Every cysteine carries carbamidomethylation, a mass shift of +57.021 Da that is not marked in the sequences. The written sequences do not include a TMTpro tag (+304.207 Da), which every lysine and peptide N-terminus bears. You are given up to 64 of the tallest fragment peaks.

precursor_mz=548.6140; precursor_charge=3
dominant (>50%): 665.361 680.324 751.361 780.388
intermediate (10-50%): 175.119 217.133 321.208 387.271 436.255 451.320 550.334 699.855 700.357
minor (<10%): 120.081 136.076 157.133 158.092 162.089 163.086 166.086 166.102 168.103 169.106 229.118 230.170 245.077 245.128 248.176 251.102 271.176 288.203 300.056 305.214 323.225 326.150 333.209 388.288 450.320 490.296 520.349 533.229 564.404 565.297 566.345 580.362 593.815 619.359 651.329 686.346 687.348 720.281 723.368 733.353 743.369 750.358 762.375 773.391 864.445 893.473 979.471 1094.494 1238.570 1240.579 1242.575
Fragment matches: y1 +R (175.119), y2 +I (288.203), y3 +V (387.271), y4 +Y (550.334), y5 +N[+0.9840] (665.361), y6 +D (780.388), y7 +L (893.473), b1 +M (436.255), b2 +E (565.297), b3 +D (680.324), b4 +A (751.361), b5 +L (864.445), b6 +D (979.471), b7 +N[+0.9840] (1094.494), y1-NH3 (158.092), y2-NH3 (271.176), y6-H2O (762.375), b4-H2O (733.353), a4 (723.368), int(LD) (229.118), int(ED) (245.077), imm Y (136.076), cleaved tag (305.214)
Ranking:
* MEDALDN[+0.9840]YVIR (99%)
Mods: deamidation on N7 | Chemical formula: C65[13C]7H115N15[15N]2O24S | Calculated mass: 1642.8197 Da | Precursor error: +0.3 ppm | Share of listed intensity explained: 61% | Backbone bonds with an ion: 10 of 10 | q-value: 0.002 | Protein: Propionyl-CoA carboxylase alpha chain, mitochondrial (Pcca, Q91ZA3) | Taxon: Mus musculus | Observed mass: 1642.820 Da | Stretches of unproven order: none

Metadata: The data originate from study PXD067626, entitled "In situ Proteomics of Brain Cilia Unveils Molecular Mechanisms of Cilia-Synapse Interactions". organism=Mus musculus. Proximity biotinylation with an Arl13b-TurboID knock-in mouse was used to map the proteome of primary cilia in brain and compare it with kidney cilia. Streptavidin-enriched biotinylated proteins from TurboID and control tissues were quantified by multiplexed TMTpro proteomics after high-pH fractionation. Experimental condition: extract: streptavidin-enriched biotinylated proteins; fraction: fraction 1. enzyme=trypsin. MS2 fragmentation method: HCD.